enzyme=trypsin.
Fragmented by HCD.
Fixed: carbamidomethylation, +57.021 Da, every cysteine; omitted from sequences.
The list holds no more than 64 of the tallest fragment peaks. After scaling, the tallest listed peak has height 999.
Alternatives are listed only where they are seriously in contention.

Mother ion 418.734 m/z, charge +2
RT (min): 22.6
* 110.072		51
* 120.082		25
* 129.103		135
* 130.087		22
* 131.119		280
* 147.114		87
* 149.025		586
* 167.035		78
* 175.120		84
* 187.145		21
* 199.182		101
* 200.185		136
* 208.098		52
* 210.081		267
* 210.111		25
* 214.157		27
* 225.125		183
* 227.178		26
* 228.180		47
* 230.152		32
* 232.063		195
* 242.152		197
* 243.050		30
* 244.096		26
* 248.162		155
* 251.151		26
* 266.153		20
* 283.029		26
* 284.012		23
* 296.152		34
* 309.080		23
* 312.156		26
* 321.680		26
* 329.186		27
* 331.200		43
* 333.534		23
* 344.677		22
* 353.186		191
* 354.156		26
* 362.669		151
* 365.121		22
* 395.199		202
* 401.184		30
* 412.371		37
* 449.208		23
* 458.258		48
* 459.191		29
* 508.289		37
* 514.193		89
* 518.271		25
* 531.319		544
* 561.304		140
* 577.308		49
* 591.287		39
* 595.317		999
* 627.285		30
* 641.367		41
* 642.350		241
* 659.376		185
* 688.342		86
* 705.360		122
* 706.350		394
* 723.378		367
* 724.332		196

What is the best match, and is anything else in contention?
1. IQSLM(+15.99)TK | 99%

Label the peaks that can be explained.
129.103 [y1-H2O], 130.087 [y1-NH3], 147.114 [y1], 214.157 [a2], 225.125 [b2-NH3], 230.152 [y2-H2O], 242.152 [b2], 248.162 [y2], 312.156 [b3-NH3], 329.186 [b3], 331.200 [y3-CH4SO], 353.186 [y6-H2O²⁺], 395.199 [y3], 449.208 [int SLM(+15.99)T], 508.289 [y4], 531.319 [y5-CH4SO], 577.308 [y5-H2O], 595.317 [y5], 659.376 [y6-CH4SO], 705.360 [y6-H2O], 706.350 [y6-NH3], 723.378 [y6]

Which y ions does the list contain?
y1, y2, y3, y4, y5 and y6.

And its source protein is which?
Coiled-coil domain-containing protein 93 (CCDC93, Q567U6), residues 253 to 259.

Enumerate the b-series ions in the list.
b2 and b3.

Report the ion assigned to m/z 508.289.
m/z 508.289 = y4; the last 4 residues (LMTK), charge 1+.